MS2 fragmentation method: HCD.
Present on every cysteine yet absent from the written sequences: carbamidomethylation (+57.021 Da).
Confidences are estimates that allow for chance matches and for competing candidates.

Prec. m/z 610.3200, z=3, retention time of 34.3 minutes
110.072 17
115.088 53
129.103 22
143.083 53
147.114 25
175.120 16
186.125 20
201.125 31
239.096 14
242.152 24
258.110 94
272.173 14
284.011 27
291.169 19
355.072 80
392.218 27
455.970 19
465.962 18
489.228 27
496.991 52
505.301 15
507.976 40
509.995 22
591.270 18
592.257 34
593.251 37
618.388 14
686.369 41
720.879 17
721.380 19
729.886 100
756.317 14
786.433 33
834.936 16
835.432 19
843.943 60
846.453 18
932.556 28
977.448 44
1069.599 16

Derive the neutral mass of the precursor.
1827.938 Da, found by subtracting 1.00728 from the m/z and multiplying the difference by 3.

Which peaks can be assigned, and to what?
* 147.114 = y1
* 291.169 = y3
* 392.218 = y4
* 505.301 = y5
* 618.388 = y6
* 932.556 = y9
* 1069.599 = y10
* 686.369 = y13^2
* 729.886 = y14^2
* 786.433 = y15^2
* 843.943 = y16^2
* 143.083 = b2
* 258.110 = b3
* 129.103 = y1-H2O
* 720.879 = y14-H2O^2
* 721.380 = y14-NH3^2
* 834.936 = y16-H2O^2
* 835.432 = y16-NH3^2
* 115.088 = a2
* 201.125 = int(LS)
* 110.072 = imm H

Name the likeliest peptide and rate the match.
AADLSSNTHSQVLLTGSK (prob. 99%)

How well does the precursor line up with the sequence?
By calculation the m/z is 610.3182, which means an error of +3.0 ppm.